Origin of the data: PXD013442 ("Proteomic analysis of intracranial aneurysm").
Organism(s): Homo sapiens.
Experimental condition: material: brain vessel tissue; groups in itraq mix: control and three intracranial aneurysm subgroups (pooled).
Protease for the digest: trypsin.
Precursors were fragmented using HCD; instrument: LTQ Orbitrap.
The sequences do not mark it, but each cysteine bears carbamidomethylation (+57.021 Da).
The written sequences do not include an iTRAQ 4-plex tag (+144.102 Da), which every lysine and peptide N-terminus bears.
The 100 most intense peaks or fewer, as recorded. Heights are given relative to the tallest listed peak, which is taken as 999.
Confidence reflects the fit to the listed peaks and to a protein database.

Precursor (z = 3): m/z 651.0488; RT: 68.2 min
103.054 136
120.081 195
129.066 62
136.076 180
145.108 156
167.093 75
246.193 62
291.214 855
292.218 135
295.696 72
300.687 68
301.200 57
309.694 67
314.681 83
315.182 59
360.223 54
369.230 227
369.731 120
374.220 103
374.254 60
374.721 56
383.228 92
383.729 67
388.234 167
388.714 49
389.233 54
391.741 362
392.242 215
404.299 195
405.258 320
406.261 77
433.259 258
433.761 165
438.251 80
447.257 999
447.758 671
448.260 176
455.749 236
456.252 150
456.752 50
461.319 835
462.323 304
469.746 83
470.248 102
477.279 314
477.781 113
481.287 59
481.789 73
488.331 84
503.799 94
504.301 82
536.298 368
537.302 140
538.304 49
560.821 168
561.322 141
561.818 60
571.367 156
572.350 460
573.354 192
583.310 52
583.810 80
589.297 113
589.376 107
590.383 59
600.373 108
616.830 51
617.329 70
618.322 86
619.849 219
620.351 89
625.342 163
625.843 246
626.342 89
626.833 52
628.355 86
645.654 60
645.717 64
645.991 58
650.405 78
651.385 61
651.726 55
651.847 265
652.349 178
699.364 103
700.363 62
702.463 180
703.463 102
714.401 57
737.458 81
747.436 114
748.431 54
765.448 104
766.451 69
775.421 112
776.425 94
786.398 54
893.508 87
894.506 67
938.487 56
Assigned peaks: 120.081 is imm. F | 145.108 is whole tag | 291.214 is y_1 | 292.218 is y_1 iso1 | 300.687 is b_4-H2O++ | 309.694 is b_4++ | 374.220 is b_5-H2O++ | 374.721 is b_5-H2O++ iso1 | 383.228 is b_5++ | 383.729 is b_5++ iso1 | 404.299 is y_2 | 438.251 is b_6-H2O++ | 447.257 is b_6++ | 447.758 is b_6++ iso1 | 448.260 is b_6++ iso2 | 461.319 is y_3 | 462.323 is y_3 iso1 | 503.799 is b_7++ | 504.301 is b_7++ iso1 | 560.821 is b_8++ | 561.322 is b_8++ iso1 | 571.367 is y_4-H2O | 572.350 is y_4-NH3 | 573.354 is y_4-NH3 iso1 | 589.376 is y_4 | 590.383 is y_4 iso1 | 600.373 is b_4-H2O | 616.830 is b_9-NH3++ | 617.329 is b_9-NH3++ iso1 | 625.342 is b_9++ | 625.843 is b_9++ iso1 | 626.342 is b_9++ iso2 | 702.463 is y_5 | 703.463 is y_5 iso1 | 737.458 is a_5 | 747.436 is b_5-H2O | 765.448 is b_5 | 766.451 is b_5 iso1 | 893.508 is b_6 | 894.506 is b_6 iso1
Top hit: KGGSFQLNELQGLK
Match confidence: high
Modified residues: only the fixed ones | Molecular formula: C79[13C]9H147N22[15N]3O24 | Share of listed intensity explained: 54% | Backbone bonds with an ion: 10 of 13 | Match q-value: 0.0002 | Protein match: Lactotransferrin (LTF, P02788) | Position in protein: 119-132 | Species: Homo sapiens | Precursor neutral mass: 1950.125 Da